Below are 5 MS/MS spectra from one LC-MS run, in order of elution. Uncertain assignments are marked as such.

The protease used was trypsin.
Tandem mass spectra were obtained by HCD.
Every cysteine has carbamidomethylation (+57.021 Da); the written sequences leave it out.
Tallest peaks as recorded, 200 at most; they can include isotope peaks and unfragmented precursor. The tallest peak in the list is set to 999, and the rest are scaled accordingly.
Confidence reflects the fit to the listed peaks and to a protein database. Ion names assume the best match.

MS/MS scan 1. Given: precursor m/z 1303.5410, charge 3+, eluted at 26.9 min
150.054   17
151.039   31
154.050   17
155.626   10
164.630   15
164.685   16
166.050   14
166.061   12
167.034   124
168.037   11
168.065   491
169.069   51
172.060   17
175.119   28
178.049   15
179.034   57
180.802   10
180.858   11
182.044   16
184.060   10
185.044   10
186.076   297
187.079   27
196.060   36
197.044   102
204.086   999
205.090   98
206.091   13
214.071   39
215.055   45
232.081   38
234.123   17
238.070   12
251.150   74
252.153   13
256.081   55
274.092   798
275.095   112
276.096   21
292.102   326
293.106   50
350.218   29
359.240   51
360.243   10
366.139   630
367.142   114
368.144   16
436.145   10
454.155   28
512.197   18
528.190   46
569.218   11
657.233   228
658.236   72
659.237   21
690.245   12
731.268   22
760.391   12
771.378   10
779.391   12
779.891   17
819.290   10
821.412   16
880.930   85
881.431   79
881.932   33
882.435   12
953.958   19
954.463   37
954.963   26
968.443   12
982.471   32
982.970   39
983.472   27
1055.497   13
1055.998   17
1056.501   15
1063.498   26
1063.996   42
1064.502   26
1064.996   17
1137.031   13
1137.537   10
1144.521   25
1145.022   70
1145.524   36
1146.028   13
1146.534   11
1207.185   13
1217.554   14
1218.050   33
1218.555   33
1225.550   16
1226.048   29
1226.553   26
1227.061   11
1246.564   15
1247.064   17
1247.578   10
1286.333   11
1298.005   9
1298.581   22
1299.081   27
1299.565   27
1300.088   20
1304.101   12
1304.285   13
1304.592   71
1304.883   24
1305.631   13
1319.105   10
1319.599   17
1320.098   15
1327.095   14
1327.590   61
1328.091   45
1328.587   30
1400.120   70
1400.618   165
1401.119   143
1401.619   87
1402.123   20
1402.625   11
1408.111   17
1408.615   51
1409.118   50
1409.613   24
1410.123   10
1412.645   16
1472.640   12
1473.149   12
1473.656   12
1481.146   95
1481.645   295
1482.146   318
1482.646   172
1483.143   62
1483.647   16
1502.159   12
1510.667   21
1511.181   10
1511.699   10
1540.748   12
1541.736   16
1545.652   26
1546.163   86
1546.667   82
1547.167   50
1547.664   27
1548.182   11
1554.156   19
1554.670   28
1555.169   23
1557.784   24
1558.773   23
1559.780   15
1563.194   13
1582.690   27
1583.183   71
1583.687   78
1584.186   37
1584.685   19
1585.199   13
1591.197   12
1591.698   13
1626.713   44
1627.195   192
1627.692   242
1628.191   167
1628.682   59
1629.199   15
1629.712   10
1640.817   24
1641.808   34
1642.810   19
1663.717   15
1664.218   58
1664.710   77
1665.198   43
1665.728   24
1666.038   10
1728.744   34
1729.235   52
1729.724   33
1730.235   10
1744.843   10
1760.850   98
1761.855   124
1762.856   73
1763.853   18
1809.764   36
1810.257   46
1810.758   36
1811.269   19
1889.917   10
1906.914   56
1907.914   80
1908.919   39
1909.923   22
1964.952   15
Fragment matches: 175.12 y1+; 359.24 y3+; 760.39 y8+; 251.15 b2+; 350.22 b3+; 168.07 oxonium HexNAc-2H2O; 186.08 oxonium HexNAc-H2O; 204.09 oxonium HexNAc; 274.09 oxonium NeuAc-H2O; 292.10 oxonium NeuAc; 366.14 oxonium HexHexNAc; 512.20 oxonium HexHexNAcFuc; 528.19 oxonium Hex2HexNAc; 657.23 oxonium HexHexNAcNeuAc; 779.39 Y0++; 880.93 Y1++; 953.96 Y1+Fuc++; 982.47 Y2++; 1055.50 Y2+Fuc++; 1063.50 Y3++; 1144.52 Y4++; 1225.55 Y5++; 1557.78 Y0+; 1760.85 Y1+; 1906.91 Y1+Fuc+; 169.07 oxonium HexNAc-2H2O M+1; 187.08 oxonium HexNAc-H2O M+1; 205.09 oxonium HexNAc M+1; 206.09 oxonium HexNAc M+2; 252.15 b2+ M+1; 275.10 oxonium NeuAc-H2O M+1; 276.10 oxonium NeuAc-H2O M+2; 293.11 oxonium NeuAc M+1; 360.24 y3+ M+1; 367.14 oxonium HexHexNAc M+1; 368.14 oxonium HexHexNAc M+2; 658.24 oxonium HexHexNAcNeuAc M+1; 659.24 oxonium HexHexNAcNeuAc M+2; 779.89 Y0++ M+1; 881.43 Y1++ M+1; 881.93 Y1++ M+2; 882.44 Y1++ M+3; 954.46 Y1+Fuc++ M+1; 954.96 Y1+Fuc++ M+2; 982.97 Y2++ M+1; 983.47 Y2++ M+2; 1056.00 Y2+Fuc++ M+1; 1056.50 Y2+Fuc++ M+2; 1064.00 Y3++ M+1; 1064.50 Y3++ M+2; 1065.00 Y3++ M+3; 1226.05 Y5++ M+1; 1226.55 Y5++ M+2; 1227.06 Y5++ M+3; 1761.86 Y1+ M+1; 1762.86 Y1+ M+2; 1763.85 Y1+ M+3; 1907.91 Y1+Fuc+ M+1; 1908.92 Y1+Fuc+ M+2; 1909.92 Y1+Fuc+ M+3
Best candidate: LHVGNYN[Glycan:HexNAc4Hex5Fuc1NeuAc2]GTAGDALR
Match confidence: 0.90
Lower-ranked matches: -
Intensity explained: 52% | Neutral mass: 3907.601 Da

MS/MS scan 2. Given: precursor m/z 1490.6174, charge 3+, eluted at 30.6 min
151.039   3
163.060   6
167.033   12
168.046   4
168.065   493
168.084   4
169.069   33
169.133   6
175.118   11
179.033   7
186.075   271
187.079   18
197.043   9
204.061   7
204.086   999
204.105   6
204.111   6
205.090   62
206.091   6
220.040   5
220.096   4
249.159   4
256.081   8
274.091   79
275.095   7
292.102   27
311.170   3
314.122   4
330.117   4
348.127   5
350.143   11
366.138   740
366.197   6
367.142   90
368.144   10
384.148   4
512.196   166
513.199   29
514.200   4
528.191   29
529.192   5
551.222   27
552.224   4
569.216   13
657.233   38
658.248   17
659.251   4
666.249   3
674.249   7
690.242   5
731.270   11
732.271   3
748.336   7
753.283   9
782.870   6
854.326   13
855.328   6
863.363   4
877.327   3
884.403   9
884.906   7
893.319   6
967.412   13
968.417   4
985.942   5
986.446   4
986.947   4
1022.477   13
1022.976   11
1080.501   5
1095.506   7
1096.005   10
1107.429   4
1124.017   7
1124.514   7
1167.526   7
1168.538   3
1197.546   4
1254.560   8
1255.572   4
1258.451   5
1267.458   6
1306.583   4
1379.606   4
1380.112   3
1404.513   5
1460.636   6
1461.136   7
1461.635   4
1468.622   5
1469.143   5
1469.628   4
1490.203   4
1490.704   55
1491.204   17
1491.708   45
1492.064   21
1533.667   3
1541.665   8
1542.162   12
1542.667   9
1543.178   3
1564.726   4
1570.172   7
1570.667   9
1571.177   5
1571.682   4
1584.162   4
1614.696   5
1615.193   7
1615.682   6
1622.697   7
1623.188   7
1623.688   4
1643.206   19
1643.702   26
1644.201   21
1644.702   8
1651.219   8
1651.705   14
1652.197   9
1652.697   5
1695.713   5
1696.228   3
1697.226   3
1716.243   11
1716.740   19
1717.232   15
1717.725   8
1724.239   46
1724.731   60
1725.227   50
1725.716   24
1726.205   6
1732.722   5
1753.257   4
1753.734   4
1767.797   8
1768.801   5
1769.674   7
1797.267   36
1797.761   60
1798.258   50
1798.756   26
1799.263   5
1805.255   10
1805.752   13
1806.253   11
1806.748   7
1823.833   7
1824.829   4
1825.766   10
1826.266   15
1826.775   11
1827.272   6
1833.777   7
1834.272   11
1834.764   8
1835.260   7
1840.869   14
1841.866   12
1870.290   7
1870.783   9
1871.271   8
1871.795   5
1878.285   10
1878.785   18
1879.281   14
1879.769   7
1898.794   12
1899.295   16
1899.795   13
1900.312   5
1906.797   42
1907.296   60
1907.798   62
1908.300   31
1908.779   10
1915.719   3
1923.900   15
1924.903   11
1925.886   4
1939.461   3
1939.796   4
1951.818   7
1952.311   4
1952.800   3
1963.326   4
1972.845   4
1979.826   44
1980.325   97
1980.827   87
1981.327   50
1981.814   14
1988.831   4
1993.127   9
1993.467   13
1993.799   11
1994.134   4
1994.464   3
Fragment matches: 175.12 y1+; 551.22 y4+; 854.33 y7+; 967.41 y8+; 168.07 oxonium HexNAc-2H2O; 186.08 oxonium HexNAc-H2O; 204.09 oxonium HexNAc; 274.09 oxonium NeuAc-H2O; 292.10 oxonium NeuAc; 366.14 oxonium HexHexNAc; 512.20 oxonium HexHexNAcFuc; 528.19 oxonium Hex2HexNAc; 657.23 oxonium HexHexNAcNeuAc; 1022.48 Y1++; 1840.87 Y0+; 311.17 internal PVN; 169.07 oxonium HexNAc-2H2O M+1; 187.08 oxonium HexNAc-H2O M+1; 205.09 oxonium HexNAc M+1; 206.09 oxonium HexNAc M+2; 275.10 oxonium NeuAc-H2O M+1; 367.14 oxonium HexHexNAc M+1; 368.14 oxonium HexHexNAc M+2; 513.20 oxonium HexHexNAcFuc M+1; 514.20 oxonium HexHexNAcFuc M+2; 529.19 oxonium Hex2HexNAc M+1; 552.22 y4+ M+1; 855.33 y7+ M+1; 968.42 y8+ M+1; 1022.98 Y1++ M+1; 1841.87 Y0+ M+1
Best candidate: YLPVN[Glycan:HexNAc6Hex6Fuc1NeuAc1]SSLLTSDCSER isolated at M+1
Match confidence: 0.90
Lower-ranked matches: -
Intensity explained: 61% | Neutral mass: 4468.830 Da (M+1 peak)

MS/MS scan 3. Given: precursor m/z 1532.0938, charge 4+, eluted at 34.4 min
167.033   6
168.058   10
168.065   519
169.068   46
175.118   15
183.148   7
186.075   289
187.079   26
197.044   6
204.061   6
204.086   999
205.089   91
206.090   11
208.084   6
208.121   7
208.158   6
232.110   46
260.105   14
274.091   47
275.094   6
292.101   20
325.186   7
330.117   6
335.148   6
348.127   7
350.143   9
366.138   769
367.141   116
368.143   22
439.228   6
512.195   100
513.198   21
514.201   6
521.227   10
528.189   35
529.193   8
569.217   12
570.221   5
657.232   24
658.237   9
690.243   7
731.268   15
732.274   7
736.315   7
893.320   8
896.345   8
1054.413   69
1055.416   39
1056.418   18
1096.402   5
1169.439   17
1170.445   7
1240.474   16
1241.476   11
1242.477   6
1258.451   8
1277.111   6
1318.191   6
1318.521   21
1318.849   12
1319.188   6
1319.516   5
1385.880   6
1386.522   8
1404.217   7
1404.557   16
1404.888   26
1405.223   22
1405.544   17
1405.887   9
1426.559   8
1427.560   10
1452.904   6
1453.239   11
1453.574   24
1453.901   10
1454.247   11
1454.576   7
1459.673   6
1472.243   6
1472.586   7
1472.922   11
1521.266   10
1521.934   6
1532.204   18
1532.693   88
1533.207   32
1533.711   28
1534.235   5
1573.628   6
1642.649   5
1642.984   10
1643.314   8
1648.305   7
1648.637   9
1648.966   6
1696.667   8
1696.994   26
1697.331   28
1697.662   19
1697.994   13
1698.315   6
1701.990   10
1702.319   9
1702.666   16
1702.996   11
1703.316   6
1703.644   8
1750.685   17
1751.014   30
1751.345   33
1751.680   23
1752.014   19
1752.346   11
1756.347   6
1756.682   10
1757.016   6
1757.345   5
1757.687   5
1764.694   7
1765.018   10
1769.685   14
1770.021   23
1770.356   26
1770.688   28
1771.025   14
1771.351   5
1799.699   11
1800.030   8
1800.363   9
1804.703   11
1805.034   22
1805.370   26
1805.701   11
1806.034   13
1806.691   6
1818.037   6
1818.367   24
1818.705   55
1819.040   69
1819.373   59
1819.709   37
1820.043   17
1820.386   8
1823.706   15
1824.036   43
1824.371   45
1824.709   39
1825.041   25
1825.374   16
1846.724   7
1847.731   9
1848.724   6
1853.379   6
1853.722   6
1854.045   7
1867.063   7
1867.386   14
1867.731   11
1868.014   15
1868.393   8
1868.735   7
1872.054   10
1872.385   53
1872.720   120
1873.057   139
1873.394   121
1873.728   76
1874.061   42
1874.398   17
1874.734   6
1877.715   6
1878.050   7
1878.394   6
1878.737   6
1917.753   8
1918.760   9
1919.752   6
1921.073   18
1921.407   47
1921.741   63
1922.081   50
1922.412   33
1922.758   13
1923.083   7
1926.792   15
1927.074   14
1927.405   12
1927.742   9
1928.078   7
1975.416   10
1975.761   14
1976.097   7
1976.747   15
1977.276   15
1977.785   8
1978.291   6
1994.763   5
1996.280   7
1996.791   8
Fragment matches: -
Best candidate: unassigned
Neutral mass: 6124.346 Da

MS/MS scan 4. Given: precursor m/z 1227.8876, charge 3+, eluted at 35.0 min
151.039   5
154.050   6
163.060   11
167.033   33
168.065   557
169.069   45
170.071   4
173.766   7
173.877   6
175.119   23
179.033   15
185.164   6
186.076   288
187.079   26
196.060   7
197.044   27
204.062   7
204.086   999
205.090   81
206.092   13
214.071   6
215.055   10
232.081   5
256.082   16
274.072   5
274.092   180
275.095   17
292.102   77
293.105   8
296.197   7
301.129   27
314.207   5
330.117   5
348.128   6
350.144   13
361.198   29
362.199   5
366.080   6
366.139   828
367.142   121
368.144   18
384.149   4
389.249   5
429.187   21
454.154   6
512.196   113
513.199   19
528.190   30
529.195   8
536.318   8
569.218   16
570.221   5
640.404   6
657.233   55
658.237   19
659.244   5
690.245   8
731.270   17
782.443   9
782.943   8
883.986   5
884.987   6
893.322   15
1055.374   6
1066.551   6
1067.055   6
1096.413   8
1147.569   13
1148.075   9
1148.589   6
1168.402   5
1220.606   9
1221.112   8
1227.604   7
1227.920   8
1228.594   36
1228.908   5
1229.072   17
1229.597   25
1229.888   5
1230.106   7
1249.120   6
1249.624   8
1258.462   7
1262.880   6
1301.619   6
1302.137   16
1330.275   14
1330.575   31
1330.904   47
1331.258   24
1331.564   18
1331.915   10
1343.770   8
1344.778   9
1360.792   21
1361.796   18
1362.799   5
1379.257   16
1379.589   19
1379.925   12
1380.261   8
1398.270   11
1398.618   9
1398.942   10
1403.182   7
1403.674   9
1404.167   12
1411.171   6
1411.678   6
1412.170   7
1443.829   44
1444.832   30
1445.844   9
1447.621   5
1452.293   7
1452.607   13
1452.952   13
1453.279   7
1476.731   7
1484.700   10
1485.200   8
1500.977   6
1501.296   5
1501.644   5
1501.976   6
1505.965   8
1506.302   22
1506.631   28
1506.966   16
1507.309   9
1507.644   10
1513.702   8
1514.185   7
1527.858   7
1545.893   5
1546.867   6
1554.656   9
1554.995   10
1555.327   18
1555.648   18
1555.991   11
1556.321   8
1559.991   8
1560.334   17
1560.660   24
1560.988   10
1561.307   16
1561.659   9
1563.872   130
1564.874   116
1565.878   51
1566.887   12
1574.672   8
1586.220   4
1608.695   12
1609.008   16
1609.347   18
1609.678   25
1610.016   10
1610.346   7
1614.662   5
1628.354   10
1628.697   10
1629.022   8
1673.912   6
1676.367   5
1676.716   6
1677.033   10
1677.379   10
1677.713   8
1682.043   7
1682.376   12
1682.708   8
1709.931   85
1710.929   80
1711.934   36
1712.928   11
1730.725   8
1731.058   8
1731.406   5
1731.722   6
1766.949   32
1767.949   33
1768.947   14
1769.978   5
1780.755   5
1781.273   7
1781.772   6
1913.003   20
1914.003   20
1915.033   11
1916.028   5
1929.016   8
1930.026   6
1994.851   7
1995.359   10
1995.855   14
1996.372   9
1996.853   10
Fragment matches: -
Best candidate: unknown
Neutral mass: 3680.641 Da

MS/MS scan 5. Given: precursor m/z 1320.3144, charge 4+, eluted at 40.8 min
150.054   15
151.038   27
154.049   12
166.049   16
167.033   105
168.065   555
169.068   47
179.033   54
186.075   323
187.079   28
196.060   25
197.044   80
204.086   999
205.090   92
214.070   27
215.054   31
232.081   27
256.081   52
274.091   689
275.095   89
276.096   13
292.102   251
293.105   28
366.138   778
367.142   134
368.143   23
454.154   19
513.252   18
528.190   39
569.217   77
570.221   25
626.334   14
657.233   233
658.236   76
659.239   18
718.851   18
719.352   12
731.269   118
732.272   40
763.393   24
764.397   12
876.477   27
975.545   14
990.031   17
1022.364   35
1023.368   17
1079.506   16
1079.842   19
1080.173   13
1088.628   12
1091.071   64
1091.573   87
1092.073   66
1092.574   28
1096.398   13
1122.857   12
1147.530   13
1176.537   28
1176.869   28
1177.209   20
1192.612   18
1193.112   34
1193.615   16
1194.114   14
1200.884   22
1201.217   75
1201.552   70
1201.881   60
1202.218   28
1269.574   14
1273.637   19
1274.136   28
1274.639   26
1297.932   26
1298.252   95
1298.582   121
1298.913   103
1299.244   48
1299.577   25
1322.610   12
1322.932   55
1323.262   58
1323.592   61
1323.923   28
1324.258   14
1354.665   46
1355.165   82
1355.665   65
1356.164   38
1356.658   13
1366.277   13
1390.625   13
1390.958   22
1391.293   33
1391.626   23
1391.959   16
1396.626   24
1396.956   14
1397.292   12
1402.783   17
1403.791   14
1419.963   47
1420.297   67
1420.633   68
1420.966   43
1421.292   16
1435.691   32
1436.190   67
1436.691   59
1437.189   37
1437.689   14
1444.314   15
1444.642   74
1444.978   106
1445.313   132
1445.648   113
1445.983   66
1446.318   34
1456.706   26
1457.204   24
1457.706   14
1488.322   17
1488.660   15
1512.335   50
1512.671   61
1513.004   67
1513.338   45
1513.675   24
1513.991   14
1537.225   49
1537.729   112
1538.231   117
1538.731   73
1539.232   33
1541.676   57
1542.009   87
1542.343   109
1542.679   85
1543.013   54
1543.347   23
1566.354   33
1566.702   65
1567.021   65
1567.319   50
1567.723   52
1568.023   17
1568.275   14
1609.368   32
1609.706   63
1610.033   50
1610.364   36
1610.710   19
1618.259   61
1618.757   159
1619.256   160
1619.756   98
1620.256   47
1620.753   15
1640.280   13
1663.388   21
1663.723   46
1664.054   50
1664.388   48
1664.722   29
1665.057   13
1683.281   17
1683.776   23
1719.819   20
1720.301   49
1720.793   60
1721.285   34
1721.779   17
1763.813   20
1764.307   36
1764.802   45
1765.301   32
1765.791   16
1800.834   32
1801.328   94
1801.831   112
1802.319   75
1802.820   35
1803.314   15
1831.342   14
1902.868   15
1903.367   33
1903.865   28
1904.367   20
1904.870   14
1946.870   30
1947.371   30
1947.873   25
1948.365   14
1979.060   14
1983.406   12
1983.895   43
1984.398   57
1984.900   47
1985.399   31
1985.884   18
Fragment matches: 513.25 y4+; 626.33 y5+; 763.39 y6+; 876.48 y7+; 975.55 y8+; 1088.63 y9+; 1402.78 y12+; 168.07 oxonium HexNAc-2H2O; 186.08 oxonium HexNAc-H2O; 204.09 oxonium HexNAc; 274.09 oxonium NeuAc-H2O; 292.10 oxonium NeuAc; 366.14 oxonium HexHexNAc; 528.19 oxonium Hex2HexNAc; 657.23 oxonium HexHexNAcNeuAc; 1091.07 Y1++; 1192.61 Y2++; 1273.64 Y3++; 1354.67 Y4++; 1435.69 Y5++; 169.07 oxonium HexNAc-2H2O M+1; 187.08 oxonium HexNAc-H2O M+1; 205.09 oxonium HexNAc M+1; 275.10 oxonium NeuAc-H2O M+1; 276.10 oxonium NeuAc-H2O M+2; 293.11 oxonium NeuAc M+1; 367.14 oxonium HexHexNAc M+1; 368.14 oxonium HexHexNAc M+2; 658.24 oxonium HexHexNAcNeuAc M+1; 659.24 oxonium HexHexNAcNeuAc M+2; 764.40 y6+ M+1; 1091.57 Y1++ M+1; 1092.07 Y1++ M+2; 1092.57 Y1++ M+3; 1193.11 Y2++ M+1; 1193.62 Y2++ M+2; 1194.11 Y2++ M+3; 1274.14 Y3++ M+1; 1274.64 Y3++ M+2; 1355.17 Y4++ M+1; 1355.67 Y4++ M+2; 1356.16 Y4++ M+3; 1403.79 y12+ M+1; 1436.19 Y5++ M+1; 1436.69 Y5++ M+2; 1437.19 Y5++ M+3
Best candidate: NSFNISNLLVLHLSHNR carrying about 3300 Da of N-glycan of unsettled composition
Match confidence: 0.90
Lower-ranked matches: -
Neutral mass: 5277.228 Da